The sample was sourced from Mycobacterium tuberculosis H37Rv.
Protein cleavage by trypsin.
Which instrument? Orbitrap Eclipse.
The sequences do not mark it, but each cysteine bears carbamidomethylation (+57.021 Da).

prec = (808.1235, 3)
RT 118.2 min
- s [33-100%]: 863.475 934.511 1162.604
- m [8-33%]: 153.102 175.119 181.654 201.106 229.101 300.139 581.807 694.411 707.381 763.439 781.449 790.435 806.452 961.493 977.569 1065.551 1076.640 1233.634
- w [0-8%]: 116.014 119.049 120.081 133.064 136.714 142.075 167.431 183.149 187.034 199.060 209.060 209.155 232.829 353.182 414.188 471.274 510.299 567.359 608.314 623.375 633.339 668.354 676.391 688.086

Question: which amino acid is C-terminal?
Arginine [R].

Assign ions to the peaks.
immonium F	120.081
b2-H2O	153.102
y1	175.119
int(PM-CO)	201.106
int(PM)	229.101
int(APM)	300.139
b5	510.299
y11++	581.807
y12-H2O++	608.314
b6	623.375
b7	694.411
y6	707.381
b8-H2O	763.439
b8	781.449
y7	806.452
y8	863.475
y9	934.511
b10	977.569
y10	1065.551
b11	1076.640
y11	1162.604
y12	1233.634

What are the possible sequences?
#1 IGPIELASPVVLAPMAGVTNVAFR (99%)

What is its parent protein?
Probable tRNA-dihydrouridine synthase (dus, P9WNS7), residues 15 to 38.

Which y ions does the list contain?
y1, y6, y7, y8, y9, y10, y11 and y12.